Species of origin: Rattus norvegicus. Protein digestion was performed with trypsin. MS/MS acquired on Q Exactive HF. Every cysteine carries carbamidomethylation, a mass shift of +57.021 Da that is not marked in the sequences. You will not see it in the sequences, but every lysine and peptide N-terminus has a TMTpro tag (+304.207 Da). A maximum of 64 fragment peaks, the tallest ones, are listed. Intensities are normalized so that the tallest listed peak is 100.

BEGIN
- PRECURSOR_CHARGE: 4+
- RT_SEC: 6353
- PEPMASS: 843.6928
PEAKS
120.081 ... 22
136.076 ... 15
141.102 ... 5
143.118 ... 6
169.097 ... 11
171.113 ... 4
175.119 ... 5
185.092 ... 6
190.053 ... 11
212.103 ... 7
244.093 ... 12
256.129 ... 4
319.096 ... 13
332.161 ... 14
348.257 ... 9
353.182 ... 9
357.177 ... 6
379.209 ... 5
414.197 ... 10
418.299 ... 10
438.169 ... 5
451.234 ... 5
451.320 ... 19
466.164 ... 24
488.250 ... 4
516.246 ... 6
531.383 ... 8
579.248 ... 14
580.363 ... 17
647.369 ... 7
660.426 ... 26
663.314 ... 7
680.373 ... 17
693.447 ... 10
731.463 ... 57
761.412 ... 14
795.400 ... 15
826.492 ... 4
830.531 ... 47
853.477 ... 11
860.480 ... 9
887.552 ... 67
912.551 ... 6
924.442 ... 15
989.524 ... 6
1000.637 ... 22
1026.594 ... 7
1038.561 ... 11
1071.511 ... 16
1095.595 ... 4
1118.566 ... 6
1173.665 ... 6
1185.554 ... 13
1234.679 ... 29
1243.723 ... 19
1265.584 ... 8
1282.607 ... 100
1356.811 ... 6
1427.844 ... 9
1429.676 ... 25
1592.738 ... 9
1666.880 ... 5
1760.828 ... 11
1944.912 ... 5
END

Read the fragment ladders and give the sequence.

For precursor m/z 843.6928 and charge 4+: neutral mass 3370.742 Da.

y ladder as read from the C-terminus, with water plus a proton (19.018) as the base:
y1 175.119: +156.101 = R
y3 379.209: +204.090 = maybe F + G; order not shown
y 680.373: +301.164 = a gap, not read here
y 795.400: +115.027 = D
y 924.442: +129.042 = E
y 1071.511: +147.069 = F
y 1185.554: +114.043 = N
y 1282.607: +97.053 = P
y 1429.676: +147.069 = F
y 1592.738: +163.062 = Y
y 1760.828: +168.090 = maybe A + P; order not shown
y 1944.912: +184.084 = maybe P + S; order not shown
From the last y ion to the intact peptide (MH+): 1426.84 = a gap, not read here

Starting from a proton (1.007), the b series reads from the N-terminus:
b1 418.299: +417.292 = L/I with the terminal +304.21
b2 531.383: +113.084 = L/I
b3 660.426: +129.043 = E
b4 731.463: +71.037 = A
b5 830.531: +99.068 = V
b6 887.552: +57.021 = G
b7 1000.637: +113.085 = L/I
b9 1243.723: +243.086 = maybe D + Q, or E + N, or G + W; order not shown
b10 1356.811: +113.088 = L/I
b11 1427.844: +71.033 = A

These singly charged ions give only part of the sequence: LLEAVGL{243.086}LA{184.084}{168.090}YFPNFED{301.164}{204.090}R. Mass does not tell L from I, so L stands for either.

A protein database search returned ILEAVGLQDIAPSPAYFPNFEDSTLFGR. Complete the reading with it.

243.086 = QD (calculated 243.086)
184.084 = PS (calculated 184.085)
168.090 = PA (calculated 168.090)
301.164 = STL (calculated 301.164)
204.090 = FG (calculated 204.090)
Its calculated mass is 3370.741 Da, and the precursor gives 3370.742.

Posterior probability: 99%
Ion assignments: [(120.081, "Imm-F"), (136.076, "Imm-Y"), (141.102, "internal-AP-CO"), (143.118, "internal-AV-CO"), (169.097, "internal-AP"), (171.113, "internal-AV"), (175.119, "y1"), (185.092, "internal-PS"), (212.103, "internal-PN"), (244.093, "internal-QD"), (256.129, "internal-APS"), (332.161, "internal-PAY"), (353.182, "internal-APSP"), (357.177, "internal-LQD"), (379.209, "y3"), (414.197, "internal-GLQD"), (418.299, "b1"), (516.246, "internal-PSPAY"), (531.383, "b2"), (660.426, "b3"), (663.314, "internal-PSPAYF"), (680.373, "y6"), (731.463, "b4"), (795.400, "y7"), (830.531, "b5"), (887.552, "b6"), (924.442, "y8"), (1000.637, "b7"), (1071.511, "y9"), (1185.554, "y10"), (1243.723, "b9"), (1265.584, "y11-NH3"), (1282.607, "y11"), (1356.811, "b10"), (1427.844, "b11"), (1429.676, "y12"), (1592.738, "y13"), (1760.828, "y15"), (1944.912, "y17")]